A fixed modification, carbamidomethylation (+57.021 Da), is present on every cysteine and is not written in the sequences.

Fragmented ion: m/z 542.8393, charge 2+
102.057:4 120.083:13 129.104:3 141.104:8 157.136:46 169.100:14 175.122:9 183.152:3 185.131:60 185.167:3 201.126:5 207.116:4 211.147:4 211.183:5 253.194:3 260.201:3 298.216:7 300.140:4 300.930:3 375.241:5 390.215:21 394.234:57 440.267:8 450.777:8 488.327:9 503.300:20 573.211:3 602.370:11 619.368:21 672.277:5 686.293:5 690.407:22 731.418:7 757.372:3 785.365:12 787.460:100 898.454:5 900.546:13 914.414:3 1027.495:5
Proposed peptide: AILPAMLTVR
Estimated probability: 0.99
Formula: C49H89N13O12S | Theoretical neutral mass: 1083.6474 Da | Share of listed intensity explained: 73% | Observed mass: 1083.664 Da
Assignments:
  141.104 int PA-CO
  157.136 a2
  169.100 int PA
  175.122 y1
  183.152 int LP-CO
  185.131 b2
  201.126 int TV
  211.147 int LP
  298.216 b3
  300.140 int PAM
  375.241 y3
  394.234 y7 2+
  450.777 y8 2+
  488.327 y4
  619.368 y5
  690.407 y6
  787.460 y7
  900.546 y8

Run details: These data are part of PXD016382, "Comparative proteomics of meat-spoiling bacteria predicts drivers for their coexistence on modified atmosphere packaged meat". Protease: trypsin. Data were collected with HCD fragmentation on Q Exactive HF-X.